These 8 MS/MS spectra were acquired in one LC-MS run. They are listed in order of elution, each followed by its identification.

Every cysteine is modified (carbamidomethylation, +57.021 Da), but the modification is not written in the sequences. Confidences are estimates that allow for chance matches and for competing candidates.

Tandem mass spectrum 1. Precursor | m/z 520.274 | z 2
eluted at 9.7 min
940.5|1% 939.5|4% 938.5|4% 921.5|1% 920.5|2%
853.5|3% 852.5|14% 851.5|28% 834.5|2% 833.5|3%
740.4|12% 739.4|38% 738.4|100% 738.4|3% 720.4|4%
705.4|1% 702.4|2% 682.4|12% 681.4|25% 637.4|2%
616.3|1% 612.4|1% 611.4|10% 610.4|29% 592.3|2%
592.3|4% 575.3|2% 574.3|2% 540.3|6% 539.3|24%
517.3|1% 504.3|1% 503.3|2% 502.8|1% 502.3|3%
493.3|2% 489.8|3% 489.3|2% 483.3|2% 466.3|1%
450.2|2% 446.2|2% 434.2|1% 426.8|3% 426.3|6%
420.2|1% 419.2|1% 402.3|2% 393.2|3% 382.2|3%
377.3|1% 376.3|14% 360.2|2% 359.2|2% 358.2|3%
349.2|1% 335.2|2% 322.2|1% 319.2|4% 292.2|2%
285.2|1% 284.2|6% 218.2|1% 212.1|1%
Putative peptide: TSLGAAYGTAK
How sure: almost certain
Fragment assignments:
284.2 b3-H2O+
319.2 y3+
358.2 y4-H2O+
376.3 y4+
377.3 y4+ isotope
402.3 a5+
426.3 y9++
483.3 b6-H2O+
539.3 y5+
540.3 y5+ isotope
592.3 y6-H2O+
610.4 y6+
611.4 y6+ isotope
681.4 y7+
682.4 y7+ isotope
720.4 y8-H2O+
738.4 y8+
739.4 y8+ isotope
833.5 y9-H2O+
851.5 y9+
852.5 y9+ isotope
938.5 y10+

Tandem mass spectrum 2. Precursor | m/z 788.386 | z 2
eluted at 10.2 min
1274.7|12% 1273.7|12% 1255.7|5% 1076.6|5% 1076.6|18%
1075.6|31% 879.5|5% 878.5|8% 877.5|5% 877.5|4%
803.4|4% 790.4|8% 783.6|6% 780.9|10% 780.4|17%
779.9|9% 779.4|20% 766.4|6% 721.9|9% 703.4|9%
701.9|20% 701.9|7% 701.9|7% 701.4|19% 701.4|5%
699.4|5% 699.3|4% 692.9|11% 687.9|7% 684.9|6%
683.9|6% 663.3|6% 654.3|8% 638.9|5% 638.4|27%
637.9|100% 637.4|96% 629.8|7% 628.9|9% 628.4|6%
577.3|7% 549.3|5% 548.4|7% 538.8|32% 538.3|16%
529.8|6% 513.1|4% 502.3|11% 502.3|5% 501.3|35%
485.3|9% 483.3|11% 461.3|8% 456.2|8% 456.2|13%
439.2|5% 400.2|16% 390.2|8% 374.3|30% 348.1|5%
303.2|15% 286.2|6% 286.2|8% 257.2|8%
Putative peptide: SSQPTPTSELSSAQR
How sure: almost certain
Fragment assignments:
303.2 b3+ or y2+
374.3 y3+
400.2 b4+
439.2 y8++
461.3 y4+
483.3 b5-H2O+
501.3 b5+
502.3 b5+ isotope
538.3 y10++
548.4 y5+
637.4 y12++
699.4 b7+
701.4 y13++
779.4 prec-H2O++
790.4 y7+
877.5 y8+
1075.6 y10+
1076.6 y10+ isotope
1273.7 y12+
1274.7 y12+ isotope

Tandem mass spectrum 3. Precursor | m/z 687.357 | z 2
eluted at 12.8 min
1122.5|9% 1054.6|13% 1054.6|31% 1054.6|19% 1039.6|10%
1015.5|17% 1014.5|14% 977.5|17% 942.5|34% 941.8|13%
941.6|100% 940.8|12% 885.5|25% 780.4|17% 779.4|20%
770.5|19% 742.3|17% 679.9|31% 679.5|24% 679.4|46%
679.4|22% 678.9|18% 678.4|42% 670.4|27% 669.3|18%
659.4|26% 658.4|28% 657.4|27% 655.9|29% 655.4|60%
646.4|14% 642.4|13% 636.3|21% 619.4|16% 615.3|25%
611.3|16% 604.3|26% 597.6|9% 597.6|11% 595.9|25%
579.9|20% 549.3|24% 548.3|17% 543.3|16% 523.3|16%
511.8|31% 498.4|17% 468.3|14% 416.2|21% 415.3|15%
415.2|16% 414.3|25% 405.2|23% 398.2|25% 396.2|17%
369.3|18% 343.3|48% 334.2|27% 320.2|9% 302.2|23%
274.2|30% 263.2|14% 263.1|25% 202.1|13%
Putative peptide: AM(+15.99)TLGNINEAPVK
How sure: almost certain
Fragment assignments:
302.2 b3-H2O+
320.2 b3+
343.3 y3+
405.2 a4+
414.3 y4+
543.3 y5+
604.3 b6+
657.4 y6+
678.4 prec-H2O++
770.5 y7+
941.6 y9+
1014.5 b10-NH3+
1054.6 y10+

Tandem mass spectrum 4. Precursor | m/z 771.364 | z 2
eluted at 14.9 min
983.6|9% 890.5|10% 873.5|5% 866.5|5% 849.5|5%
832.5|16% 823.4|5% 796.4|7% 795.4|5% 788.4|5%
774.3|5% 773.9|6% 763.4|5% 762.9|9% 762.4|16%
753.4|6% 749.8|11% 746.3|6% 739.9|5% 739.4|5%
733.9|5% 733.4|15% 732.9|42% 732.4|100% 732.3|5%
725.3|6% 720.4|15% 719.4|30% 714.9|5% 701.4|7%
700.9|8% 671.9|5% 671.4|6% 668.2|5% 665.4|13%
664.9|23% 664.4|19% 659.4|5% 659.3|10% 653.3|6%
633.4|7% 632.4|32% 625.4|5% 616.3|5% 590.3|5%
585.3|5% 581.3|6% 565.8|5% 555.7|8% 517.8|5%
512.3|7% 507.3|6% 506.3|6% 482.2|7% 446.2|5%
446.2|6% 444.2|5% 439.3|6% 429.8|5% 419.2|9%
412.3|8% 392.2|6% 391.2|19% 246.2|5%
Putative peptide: DVGFSM(+15.99)GISGTEVAR
How sure: almost certain
Fragment assignments:
246.2 y2+
391.2 a4+
419.2 b4+
506.3 b5+
625.4 a6+
632.4 y6+
633.4 y6+ isotope
653.3 b6+
664.4 y13++
701.4 y7-H2O+
719.4 y7+
720.4 y7+ isotope
762.4 prec-H2O++
823.4 b8+
832.5 y8+

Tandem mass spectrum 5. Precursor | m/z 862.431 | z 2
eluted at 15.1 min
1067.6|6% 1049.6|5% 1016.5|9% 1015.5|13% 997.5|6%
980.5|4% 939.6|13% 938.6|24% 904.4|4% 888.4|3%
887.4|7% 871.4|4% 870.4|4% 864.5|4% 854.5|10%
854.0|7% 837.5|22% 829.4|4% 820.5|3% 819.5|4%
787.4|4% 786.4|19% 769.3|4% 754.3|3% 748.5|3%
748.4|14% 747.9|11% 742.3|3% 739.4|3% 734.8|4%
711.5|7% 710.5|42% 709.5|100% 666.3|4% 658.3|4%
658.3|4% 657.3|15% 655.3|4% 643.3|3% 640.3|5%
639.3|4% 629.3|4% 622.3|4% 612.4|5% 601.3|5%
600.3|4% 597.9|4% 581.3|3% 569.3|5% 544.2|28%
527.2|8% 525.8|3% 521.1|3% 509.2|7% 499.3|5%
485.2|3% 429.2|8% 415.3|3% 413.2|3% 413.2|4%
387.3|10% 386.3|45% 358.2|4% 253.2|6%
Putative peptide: ADNQDLETQPLLRPN
How sure: almost certain
Fragment assignments:
386.3 y3+
387.3 y3+ isotope
429.2 b4+
499.3 y4+
527.2 b5-NH3+
544.2 b5+
612.4 y5+
629.3 a6+
639.3 b6-H2O+
640.3 b6-NH3+
657.3 b6+
658.3 b6+ isotope
709.5 y6+
710.5 y6+ isotope
747.9 b13++
769.3 b7-NH3+
786.4 b7+
787.4 b7+ isotope
819.5 y7-H2O+
837.5 y7+
870.4 b8-NH3+
887.4 b8+
888.4 b8+ isotope
938.6 y8+
939.6 y8+ isotope
997.5 b9-H2O+
1015.5 b9+
1016.5 b9+ isotope
1049.6 y9-H2O+
1067.6 y9+

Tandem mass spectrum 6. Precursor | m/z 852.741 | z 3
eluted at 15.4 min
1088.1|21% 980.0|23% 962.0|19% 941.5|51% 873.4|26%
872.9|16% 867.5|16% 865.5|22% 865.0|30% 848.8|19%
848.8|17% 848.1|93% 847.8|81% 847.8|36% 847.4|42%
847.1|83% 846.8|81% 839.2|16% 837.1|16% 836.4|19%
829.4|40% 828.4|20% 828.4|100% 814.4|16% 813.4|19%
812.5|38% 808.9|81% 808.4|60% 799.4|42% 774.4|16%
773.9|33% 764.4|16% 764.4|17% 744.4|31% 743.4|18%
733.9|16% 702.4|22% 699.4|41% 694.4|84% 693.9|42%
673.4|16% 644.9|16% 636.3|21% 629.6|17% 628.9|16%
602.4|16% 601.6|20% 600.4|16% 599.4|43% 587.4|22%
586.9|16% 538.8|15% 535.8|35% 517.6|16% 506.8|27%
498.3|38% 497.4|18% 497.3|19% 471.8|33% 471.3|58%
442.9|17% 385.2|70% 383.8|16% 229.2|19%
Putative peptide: IRNISDLEAGTDTNDIDNTIHQT
How sure: almost certain
Fragment assignments:
385.2 y3+
471.3 b8++ or y8++
497.3 b4+
498.3 y4+
506.8 b9++
599.4 y5+
600.4 y5+ isotope
636.3 y11++
693.9 y12++ or b13++
699.4 b6+
744.4 y13++
799.4 b15-H2O++ or y15-H2O++
808.4 y15++ or b15++
812.5 b7+
813.4 b7+ isotope
828.4 y7+
847.1 prec-H2O+++
865.0 b16++
872.9 y16++
941.5 y8+ or b8+

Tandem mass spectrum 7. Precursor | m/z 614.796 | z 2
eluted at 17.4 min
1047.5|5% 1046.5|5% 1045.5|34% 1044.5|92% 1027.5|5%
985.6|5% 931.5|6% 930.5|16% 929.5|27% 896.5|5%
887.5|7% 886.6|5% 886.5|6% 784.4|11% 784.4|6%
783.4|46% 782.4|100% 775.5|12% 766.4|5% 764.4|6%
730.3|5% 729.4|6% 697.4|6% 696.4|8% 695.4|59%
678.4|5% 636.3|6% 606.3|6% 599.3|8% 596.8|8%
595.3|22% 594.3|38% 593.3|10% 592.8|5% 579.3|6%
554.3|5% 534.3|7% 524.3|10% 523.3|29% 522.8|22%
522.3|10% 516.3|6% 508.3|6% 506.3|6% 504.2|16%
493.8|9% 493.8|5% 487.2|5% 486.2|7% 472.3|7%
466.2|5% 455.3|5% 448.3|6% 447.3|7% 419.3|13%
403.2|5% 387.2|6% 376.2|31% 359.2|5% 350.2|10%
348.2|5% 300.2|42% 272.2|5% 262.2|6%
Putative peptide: AIDFSTAFNDK
How sure: almost certain
Fragment assignments:
262.2 y2+
272.2 a3+
300.2 b3+
348.2 y6++
359.2 y3-NH3+
376.2 y3+
419.3 a4+
447.3 b4+
516.3 b5-H2O+
522.8 y9++
523.3 y4+
524.3 y4+ isotope
534.3 b5+
579.3 y10++
594.3 y5+
695.4 y6+
696.4 y6+ isotope
764.4 y7-H2O+
782.4 y7+
783.4 y7+ isotope
929.5 y8+
930.5 y8+ isotope
1027.5 y9-NH3+
1044.5 y9+
1045.5 y9+ isotope

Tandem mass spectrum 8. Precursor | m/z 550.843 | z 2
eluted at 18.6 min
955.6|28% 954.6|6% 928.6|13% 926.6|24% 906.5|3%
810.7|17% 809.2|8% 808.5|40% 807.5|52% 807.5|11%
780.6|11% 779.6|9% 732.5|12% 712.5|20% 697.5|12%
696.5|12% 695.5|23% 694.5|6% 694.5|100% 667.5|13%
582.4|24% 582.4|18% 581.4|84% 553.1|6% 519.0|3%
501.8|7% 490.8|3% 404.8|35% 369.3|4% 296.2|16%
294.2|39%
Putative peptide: VLRPDLLFK
How sure: almost certain
Fragment assignments:
294.2 y2+
369.3 b3+
581.4 b5+
582.4 b5+ isotope
694.5 b6+
732.5 y6+
779.6 a7+
807.5 b7+
926.6 a8+
954.6 b8+

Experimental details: Origin (species): Saccharomyces cerevisiae. Sample conditions: strain: BY4741; material: isolated vacuoles; genotype: wild type; time: stationary phase. The proteins underwent trypsin digestion. Fragments were measured at unit resolution, so match them within 0.5 m/z.